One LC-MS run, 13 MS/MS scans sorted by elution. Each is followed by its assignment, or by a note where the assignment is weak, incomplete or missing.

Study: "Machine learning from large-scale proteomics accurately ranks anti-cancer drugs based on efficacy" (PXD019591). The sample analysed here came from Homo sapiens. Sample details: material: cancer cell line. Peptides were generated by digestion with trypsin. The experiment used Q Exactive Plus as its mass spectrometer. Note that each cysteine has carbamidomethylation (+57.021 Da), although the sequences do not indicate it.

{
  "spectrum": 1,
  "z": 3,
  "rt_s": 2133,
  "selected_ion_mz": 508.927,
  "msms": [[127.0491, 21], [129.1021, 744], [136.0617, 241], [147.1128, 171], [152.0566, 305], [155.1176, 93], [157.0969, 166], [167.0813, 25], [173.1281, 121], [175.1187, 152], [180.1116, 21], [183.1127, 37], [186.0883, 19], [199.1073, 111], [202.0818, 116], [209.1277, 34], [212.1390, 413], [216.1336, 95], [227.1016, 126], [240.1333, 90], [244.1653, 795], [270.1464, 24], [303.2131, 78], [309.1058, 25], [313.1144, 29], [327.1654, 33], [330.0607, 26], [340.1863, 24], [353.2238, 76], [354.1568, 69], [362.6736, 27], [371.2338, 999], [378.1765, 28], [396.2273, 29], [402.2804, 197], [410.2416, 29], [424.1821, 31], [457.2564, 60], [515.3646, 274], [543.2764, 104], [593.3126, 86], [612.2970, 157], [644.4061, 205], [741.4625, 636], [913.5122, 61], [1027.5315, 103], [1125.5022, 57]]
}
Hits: not identified

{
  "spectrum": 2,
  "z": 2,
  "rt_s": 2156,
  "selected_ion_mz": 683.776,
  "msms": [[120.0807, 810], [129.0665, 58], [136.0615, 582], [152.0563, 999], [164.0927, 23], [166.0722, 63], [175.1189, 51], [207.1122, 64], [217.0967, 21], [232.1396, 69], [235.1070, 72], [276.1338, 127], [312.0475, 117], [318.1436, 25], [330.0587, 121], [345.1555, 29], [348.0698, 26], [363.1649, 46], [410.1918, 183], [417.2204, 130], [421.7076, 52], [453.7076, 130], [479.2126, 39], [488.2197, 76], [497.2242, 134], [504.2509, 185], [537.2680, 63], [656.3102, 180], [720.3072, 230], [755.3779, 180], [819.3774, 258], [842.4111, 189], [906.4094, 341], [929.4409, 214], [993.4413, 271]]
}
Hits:
1) GAFSSVS[Phospho]M[Oxidation]SGGAGR 98%
Formula: C51H84N17O23PS
Theoretical neutral mass: 1365.5384 Da
Peak assignments:
imm(F) 120.0807
y10-H3PO4 906.4094
y11-H3PO4 993.4413
y9-H3PO4 819.3774
y8-H3PO4 720.3072
y6 504.2509
y9-H3PO4^2 410.1918
y11-H3PO4^2 497.2242
y5 417.2204
y10-H3PO4^2 453.7076
b3 276.1338
int(FS) 235.1070
y2 232.1396
int(FS-CO) 207.1122
b2 129.0665
y1 175.1189
b4 363.1649
b4-H2O 345.1555
int(FS-H2O) 217.0967

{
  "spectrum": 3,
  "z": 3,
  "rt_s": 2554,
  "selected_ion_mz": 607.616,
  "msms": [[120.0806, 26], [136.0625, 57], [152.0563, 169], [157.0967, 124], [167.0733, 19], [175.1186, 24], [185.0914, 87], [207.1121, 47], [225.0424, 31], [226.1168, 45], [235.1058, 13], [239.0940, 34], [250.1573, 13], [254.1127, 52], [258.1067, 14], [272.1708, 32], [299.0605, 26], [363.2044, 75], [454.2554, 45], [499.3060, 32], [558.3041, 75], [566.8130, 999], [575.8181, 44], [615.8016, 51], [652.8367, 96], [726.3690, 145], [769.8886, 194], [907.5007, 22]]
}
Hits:
1) SPSFGDPQLS[Phospho]PEARPR 99%
Formula: C75H118N23O28P
Theoretical neutral mass: 1819.8254 Da
Peak assignments:
y10-H3PO4^2 566.8130
y14-H3PO4^2 769.8886
y13-H3PO4^2 726.3690
a2 157.0967
y12-H3PO4^2 652.8367
b2 185.0914
y6^2 363.2044
b3-H2O 254.1127
y10^2 615.8016
int(SF-CO) 207.1121
y8-H3PO4^2 454.2554
int(PQ) 226.1168
y4 499.3060
y2 272.1708
imm(F) 120.0806
y1 175.1186
y8-H3PO4 907.5007
y4^2 250.1573
int(SF) 235.1058

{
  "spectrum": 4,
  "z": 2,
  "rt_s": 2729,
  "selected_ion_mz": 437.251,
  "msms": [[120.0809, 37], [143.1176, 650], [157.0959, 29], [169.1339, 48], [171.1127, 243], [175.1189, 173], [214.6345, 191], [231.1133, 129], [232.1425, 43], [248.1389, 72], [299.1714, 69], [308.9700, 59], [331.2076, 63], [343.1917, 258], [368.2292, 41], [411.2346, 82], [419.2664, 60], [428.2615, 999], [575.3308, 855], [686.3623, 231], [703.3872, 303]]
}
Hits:
1) GLQVLMGR 65%
2) other 35%
Peak assignments:
y5 575.3308
a2 143.1176
y6 703.3872
b2 171.1127
y6-NH3 686.3623
y1 175.1189
b3 299.1714
y2 232.1425

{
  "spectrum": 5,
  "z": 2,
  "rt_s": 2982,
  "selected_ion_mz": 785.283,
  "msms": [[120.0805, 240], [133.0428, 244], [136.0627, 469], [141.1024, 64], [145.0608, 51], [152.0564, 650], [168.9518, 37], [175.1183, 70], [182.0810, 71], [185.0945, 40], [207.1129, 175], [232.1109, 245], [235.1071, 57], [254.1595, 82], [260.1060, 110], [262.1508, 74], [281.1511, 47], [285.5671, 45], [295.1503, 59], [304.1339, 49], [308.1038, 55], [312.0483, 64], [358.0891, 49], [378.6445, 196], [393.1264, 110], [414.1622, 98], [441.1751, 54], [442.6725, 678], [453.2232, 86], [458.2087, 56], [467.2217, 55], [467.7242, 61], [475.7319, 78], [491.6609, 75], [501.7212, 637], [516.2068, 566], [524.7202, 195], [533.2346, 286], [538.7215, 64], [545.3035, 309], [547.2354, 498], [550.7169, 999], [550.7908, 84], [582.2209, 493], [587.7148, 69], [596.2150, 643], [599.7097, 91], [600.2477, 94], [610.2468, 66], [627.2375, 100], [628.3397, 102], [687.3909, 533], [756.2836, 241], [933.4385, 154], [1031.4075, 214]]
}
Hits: unidentified

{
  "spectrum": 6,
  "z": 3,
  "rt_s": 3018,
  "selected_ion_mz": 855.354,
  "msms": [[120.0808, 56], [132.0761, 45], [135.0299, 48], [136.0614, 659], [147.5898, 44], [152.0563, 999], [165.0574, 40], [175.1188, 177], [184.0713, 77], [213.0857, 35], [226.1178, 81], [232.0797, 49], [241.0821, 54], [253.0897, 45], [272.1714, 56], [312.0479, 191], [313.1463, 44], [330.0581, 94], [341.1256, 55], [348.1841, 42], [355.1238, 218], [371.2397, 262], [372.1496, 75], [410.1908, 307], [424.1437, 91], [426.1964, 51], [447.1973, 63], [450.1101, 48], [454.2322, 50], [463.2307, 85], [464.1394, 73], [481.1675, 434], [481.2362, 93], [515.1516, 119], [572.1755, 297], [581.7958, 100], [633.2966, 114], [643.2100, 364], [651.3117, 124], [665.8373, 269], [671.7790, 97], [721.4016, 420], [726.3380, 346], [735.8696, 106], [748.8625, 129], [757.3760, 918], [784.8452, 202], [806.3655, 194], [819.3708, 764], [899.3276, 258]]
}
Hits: not identified

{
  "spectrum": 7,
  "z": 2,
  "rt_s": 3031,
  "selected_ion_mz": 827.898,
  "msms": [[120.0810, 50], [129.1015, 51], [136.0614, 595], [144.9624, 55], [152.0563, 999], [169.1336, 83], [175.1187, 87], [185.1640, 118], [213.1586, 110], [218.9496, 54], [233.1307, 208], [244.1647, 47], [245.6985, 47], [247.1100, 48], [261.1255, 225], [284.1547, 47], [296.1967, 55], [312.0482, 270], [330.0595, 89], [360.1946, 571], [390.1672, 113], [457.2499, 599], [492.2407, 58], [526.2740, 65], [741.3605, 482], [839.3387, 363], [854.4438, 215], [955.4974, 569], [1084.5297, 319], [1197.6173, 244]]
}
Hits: no peptide assigned

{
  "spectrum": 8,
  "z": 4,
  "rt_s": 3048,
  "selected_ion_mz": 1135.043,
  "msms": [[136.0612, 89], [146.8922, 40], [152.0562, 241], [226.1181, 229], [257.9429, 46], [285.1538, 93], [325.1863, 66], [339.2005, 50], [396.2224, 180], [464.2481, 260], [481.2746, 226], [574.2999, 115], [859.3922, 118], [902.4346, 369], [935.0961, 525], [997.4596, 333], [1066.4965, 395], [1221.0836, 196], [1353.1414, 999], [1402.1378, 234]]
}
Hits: no confident match

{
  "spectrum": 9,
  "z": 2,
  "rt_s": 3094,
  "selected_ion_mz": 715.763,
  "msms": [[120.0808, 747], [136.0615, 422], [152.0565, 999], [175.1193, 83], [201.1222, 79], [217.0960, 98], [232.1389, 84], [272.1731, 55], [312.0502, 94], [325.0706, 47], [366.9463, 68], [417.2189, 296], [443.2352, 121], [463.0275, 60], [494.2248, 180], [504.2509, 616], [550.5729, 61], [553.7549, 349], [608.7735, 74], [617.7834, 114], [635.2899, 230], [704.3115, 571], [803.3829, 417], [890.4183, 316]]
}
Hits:
1) GAFS[Phospho]SVS[Phospho]MSGGAGR 90%
2) GAFSS[Phospho]VS[Phospho]MSGGAGR 5%
Localization is not certain.
Formula: C51H85N17O25P2S
Theoretical neutral mass: 1429.5098 Da
Peak assignments (best match):
imm(F) 120.0808
y6 504.2509
y8-H3PO4 704.3115
y9-H3PO4 803.3829
y10-H3PO4 890.4183
y5 417.2189
y7 635.2899
y2 232.1389
y1 175.1193

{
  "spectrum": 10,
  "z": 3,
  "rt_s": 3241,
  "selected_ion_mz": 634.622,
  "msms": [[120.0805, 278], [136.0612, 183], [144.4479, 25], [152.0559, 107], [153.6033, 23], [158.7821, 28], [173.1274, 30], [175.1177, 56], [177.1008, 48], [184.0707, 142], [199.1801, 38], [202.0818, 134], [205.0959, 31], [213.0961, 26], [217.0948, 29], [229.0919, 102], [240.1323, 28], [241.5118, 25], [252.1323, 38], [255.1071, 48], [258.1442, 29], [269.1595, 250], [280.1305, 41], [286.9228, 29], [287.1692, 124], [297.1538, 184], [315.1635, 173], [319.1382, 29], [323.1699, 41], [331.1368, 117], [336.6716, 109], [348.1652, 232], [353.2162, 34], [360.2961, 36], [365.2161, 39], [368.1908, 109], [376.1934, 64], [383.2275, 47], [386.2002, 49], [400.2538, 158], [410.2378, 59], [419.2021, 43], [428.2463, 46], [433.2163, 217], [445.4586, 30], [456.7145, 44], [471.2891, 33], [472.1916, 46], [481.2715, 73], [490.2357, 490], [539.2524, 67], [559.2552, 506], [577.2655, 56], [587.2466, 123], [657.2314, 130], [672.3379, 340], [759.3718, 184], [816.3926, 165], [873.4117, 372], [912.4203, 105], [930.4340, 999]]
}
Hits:
1) GGSLLAGGGGFGGGSLS[Phospho]GGGGSR 99%
Formula: C74H121N26O31P
Theoretical neutral mass: 1900.8429 Da
Peak assignments:
y12-H3PO4 930.4340
y7-H3PO4 559.2552
y6 490.2357
y11-H3PO4 873.4117
y8-H3PO4 672.3379
imm(F) 120.0805
y5 433.2163
y9-H3PO4 759.3718
b4-H2O 297.1538
b4 315.1635
y10-H3PO4 816.3926
a5 400.2538
b3-H2O 184.0707
b3 202.0818
y7 657.2314
a4 287.1692
y8-H3PO4^2 336.6716
int(GGGG) 229.0919
b6-H2O 481.2715
y13-H3PO4^2 539.2524
y4 376.1934
b5-H2O 410.2378
y1 175.1177
int(GF-CO) 177.1008
b5 428.2463
y7-H3PO4^2 280.1305
int(GF) 205.0959
int(GGGF) 319.1382
int(GSL) 258.1442
int(GSL-H2O) 240.1323

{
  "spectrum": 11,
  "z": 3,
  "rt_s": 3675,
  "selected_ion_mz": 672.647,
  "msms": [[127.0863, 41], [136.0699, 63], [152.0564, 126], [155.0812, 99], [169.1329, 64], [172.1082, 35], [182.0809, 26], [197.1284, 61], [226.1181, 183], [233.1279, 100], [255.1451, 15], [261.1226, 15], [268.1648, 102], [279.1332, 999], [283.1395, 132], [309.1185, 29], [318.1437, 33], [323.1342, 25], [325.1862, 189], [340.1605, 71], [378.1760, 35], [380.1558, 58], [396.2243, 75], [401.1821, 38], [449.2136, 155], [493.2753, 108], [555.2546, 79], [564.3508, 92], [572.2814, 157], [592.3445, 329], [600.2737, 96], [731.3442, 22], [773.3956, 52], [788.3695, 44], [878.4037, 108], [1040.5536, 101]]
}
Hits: unknown

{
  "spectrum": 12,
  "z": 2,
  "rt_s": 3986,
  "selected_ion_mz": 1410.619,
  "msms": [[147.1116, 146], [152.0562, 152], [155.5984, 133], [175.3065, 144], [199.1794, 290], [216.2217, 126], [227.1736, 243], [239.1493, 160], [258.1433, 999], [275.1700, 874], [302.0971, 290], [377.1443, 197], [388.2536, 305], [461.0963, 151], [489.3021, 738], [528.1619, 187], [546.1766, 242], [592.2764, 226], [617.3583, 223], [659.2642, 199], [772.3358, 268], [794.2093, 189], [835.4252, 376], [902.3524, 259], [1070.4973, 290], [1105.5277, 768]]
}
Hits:
1) LLEDGEDFNLGDALDSS[Phospho]NSMQTIQK 40%
2) LLEDGEDFNLGDALDS[Phospho]SNSMQTIQK 40%
3) LLEDGEDFNLGDALDSSNS[Phospho]MQTIQK 10%
Localization is not certain.
Peak assignments (best match):
y2-NH3 258.1433
y2 275.1700
y10-H3PO4 1105.5277
y4 489.3021
y7 835.4252
y3 388.2536
int(EDG) 302.0971
a2 199.1794
b7 772.3358
b2 227.1736
y5 617.3583
int(DFN) 377.1443
y1 147.1116

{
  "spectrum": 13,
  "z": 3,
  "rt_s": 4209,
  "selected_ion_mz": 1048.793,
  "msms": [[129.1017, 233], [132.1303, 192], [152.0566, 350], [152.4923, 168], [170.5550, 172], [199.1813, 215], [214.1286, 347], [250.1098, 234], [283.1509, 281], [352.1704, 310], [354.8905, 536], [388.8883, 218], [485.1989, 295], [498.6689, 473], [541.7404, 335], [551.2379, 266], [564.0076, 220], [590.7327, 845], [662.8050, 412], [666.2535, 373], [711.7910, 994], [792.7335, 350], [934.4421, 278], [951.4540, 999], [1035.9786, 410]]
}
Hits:
1) RGS[Phospho]S[Phospho]PDVHALLEITEESDAVLVDKSDSD 90%
Formula: C124H204N34O57P2
Theoretical neutral mass: 3143.3585 Da
Peak assignments:
b12^2 711.7910
b10^2 590.7327
b8^2 498.6689
b12-H3PO4^2 662.8050
y6 666.2535
b2 214.1286
b10-H3PO4^2 541.7404
b9-H3PO4^2 485.1989
b3-H3PO4 283.1509